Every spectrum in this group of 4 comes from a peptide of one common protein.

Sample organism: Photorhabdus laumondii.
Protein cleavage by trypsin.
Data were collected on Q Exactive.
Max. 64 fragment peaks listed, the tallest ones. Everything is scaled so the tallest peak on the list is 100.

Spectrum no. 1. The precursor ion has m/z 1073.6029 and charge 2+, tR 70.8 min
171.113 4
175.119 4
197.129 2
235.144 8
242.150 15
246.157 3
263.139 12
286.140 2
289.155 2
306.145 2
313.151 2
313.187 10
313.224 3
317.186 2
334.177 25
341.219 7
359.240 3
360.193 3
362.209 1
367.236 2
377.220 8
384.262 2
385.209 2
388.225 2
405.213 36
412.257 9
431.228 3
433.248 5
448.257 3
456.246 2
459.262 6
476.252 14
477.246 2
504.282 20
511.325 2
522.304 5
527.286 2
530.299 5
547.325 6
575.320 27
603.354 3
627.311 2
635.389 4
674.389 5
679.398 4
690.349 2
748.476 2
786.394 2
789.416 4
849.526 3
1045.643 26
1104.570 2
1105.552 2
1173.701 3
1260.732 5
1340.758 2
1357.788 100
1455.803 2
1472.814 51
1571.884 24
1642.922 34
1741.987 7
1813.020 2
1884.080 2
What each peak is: y12 (1357.788) | y13 (1472.814) | b4 (405.213) | y15 (1642.922) | b6 (575.320) | y9 (1045.643) | b3 (334.177) | y14 (1571.884) | b5 (504.282) | internal-VAA (242.150) | b2 (263.139) | internal-AAVA (313.187) | a2 (235.144) | a4 (377.220) | internal-VAAV (341.219) | y16 (1741.987) | a6 (547.325) | y4 (522.304) | y11 (1260.732) | b7 (674.389) | b8 (789.416) | internal-VA (171.113) | y1 (175.119) | y12 2+ (679.398) | y5 (635.389) | y10 (1173.701) | y7 (849.526) | y3 (359.240) | y2 (246.157) | internal-PV (197.129) | internal-AVD (286.140) | internal-VAVD (385.209) | y12-NH3 (1340.758) | internal-PSQ (313.151) | y6 (748.476) | y17 (1813.020)
Suggested sequence: YVAAVAVDPSQPVTLLYLAR, very strong, 99%

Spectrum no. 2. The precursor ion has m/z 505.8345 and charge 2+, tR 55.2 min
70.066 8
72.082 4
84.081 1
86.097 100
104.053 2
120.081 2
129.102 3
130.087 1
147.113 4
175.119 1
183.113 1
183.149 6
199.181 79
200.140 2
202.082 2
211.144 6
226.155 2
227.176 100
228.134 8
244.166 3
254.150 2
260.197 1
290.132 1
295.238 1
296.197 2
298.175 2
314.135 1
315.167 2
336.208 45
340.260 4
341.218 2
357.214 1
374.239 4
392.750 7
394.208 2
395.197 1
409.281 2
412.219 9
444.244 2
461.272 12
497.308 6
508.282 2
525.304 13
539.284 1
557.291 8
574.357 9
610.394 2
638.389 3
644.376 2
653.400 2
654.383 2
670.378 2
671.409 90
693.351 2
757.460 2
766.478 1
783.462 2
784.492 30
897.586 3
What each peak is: immonium L/I (86.097) | b2 (227.176) | y6 (671.409) | a2 (199.181) | y6 2+ (336.208) | y7 (784.492) | internal-PLSNI (525.304) | y4 (461.272) | internal-PLSN (412.219) | y5 (574.357) | immonium P (70.066) | internal-NI (228.134) | y7 2+ (392.750) | internal-LP-CO (183.149) | internal-LP (211.144) | b3 (340.260) | y3 (374.239) | y1 (147.113) | y1-H2O (129.102) | y8 (897.586) | y6-H2O (653.400) | y6-NH3 (654.383) | internal-PLS (298.175) | internal-SN (202.082) | internal-LSN (315.167) | y4-NH3 (444.244) | internal-NI-CO (200.140) | immonium K-NH3 (84.081) | y3-NH3 (357.214) | y2 (260.197) | y7-H2O (766.478) | y1-NH3 (130.087)
Suggested sequence: LLLPLSNIK, very strong, 99%

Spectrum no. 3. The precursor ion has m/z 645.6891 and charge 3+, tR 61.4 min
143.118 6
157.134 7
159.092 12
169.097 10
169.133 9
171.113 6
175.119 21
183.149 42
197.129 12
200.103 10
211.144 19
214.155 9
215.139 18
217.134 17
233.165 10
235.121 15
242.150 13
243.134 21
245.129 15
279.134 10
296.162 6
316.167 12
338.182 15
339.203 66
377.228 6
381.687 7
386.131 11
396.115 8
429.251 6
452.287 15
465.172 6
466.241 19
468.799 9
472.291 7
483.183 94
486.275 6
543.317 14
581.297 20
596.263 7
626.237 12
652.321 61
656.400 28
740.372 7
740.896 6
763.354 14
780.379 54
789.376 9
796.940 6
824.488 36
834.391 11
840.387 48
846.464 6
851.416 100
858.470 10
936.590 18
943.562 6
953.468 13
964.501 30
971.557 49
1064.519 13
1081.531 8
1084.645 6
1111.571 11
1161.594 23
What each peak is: y6 (851.416) | y4 (652.321) | y5 (780.379) | b9 (971.557) | internal-LP-CO (183.149) | b8 (824.488) | y7 (964.501) | b6 (656.400) | y1 (175.119) | internal-LP (211.144) | y3 (466.241) | y2 (338.182) | y5-NH3 (763.354) | b5 (543.317) | immonium W (159.092) | internal-PAF (316.167) | y8 (1111.571) | y6-NH3 (834.391) | internal-AQ (200.103) | internal-PA (169.097) | internal-LPAF (429.251) | b10 (1084.645) | a9 (943.562) | b7 2+ (377.228)
Suggested sequence: IKETALPAFIAQWQYR, very strong, 99%

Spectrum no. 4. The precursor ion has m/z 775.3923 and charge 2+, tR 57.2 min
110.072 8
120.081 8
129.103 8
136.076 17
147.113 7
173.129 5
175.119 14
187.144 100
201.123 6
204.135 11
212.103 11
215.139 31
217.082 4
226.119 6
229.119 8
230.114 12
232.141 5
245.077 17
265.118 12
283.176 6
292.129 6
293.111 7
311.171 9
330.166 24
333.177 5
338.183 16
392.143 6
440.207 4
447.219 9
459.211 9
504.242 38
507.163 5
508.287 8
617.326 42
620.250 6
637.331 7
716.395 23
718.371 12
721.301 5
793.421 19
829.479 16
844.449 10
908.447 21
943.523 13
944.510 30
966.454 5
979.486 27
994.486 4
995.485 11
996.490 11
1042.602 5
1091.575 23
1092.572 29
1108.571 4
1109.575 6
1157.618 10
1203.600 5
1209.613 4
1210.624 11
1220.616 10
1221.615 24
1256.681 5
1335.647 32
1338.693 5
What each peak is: a2 (187.144) | y6 (617.326) | y5 (504.242) | y12 (1335.647) | b2 (215.139) | y9 (944.510) | y10 M+1 (1092.572) | b3 (330.166) | y10 (1091.575) | y7 (716.395) | internal-DE (245.077) | y8 (829.479) | y2 (204.135) | y11 (1220.616) | b4 (459.211) | y4 (447.219) | y1-H2O (129.103) | immonium F (120.081) | internal-LD (229.119) | y1 (147.113) | internal-LD-CO (201.123) | internal-DEF (392.143) | b6 (721.301) | y3 (333.177) | y11-NH3 (1203.600) | internal-DE-CO (217.082)
Suggested sequence: TLDEFDLVLGNEGK, very strong, 99%

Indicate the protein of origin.
Alpha-2-macroglobulin (GPY51_03110, A0A6L9JFV4).